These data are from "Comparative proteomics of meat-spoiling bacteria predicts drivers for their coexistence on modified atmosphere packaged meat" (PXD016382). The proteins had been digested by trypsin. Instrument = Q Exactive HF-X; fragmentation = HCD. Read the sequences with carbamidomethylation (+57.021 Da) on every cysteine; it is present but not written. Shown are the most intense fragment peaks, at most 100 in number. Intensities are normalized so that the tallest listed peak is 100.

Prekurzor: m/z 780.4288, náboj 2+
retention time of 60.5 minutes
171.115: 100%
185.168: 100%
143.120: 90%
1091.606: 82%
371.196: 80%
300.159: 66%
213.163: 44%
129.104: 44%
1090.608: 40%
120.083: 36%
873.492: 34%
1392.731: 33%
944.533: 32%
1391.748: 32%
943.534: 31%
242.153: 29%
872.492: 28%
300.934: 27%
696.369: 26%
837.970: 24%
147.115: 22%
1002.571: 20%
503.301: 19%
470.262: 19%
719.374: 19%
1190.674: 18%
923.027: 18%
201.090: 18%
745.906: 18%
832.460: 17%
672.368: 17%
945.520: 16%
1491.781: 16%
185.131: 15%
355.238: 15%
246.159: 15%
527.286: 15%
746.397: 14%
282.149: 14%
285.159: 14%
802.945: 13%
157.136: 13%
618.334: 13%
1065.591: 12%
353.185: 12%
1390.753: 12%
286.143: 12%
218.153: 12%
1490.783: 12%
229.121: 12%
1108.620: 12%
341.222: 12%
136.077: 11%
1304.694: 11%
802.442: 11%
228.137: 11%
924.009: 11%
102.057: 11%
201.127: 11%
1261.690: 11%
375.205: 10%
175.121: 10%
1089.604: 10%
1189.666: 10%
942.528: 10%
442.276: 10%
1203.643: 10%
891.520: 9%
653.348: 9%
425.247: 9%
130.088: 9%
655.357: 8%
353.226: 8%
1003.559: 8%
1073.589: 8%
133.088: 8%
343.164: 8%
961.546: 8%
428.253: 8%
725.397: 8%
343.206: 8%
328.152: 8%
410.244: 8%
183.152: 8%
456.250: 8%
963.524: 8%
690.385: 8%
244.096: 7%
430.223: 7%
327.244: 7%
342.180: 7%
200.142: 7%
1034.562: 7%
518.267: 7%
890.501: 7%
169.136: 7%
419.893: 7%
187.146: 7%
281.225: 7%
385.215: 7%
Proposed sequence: AVEAVFASIQ[Ammonia-loss]ETLAK
Confidence: fair, 70%
Other candidates: n/a
Neutral mass: 1558.843 Da
Ion assignments:
102.057	E immonium
120.083	F immonium
129.104	y1-18
130.088	y1-17
143.120	a2
147.115	y1
171.115	b2
200.142	y2-18
201.127	y2-17
218.153	y2
282.149	b3-18
300.159	b3
353.185	b4-18
371.196	b4
470.262	b5
672.368	y6
872.492	y8
943.534	y9
944.533	y9 13C
1090.608	y10
1189.666	y11